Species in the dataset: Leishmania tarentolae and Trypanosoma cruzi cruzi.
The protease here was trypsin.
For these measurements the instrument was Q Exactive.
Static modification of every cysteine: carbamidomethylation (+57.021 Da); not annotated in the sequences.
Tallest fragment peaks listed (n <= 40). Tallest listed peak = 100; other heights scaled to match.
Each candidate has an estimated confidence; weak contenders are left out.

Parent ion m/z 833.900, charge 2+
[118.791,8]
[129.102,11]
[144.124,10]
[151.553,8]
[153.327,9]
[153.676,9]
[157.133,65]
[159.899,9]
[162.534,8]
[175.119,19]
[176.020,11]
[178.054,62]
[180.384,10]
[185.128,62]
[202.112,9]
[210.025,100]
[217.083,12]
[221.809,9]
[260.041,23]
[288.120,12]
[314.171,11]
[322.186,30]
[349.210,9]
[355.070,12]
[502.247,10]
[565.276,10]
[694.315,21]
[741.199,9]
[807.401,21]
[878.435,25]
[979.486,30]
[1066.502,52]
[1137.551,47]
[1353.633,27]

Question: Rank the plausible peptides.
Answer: ALESEASTAIEQDFR (confidence 0.99)

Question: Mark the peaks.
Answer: a2 157.133, b2 185.128, y9 1066.502, y10 1137.551, y8 979.486, y2 322.186, y12 1353.633, y7 878.435, y6 807.401, y5 694.315, y1 175.119, int SEA 288.120, int ES 217.083, b3 314.171, y4 565.276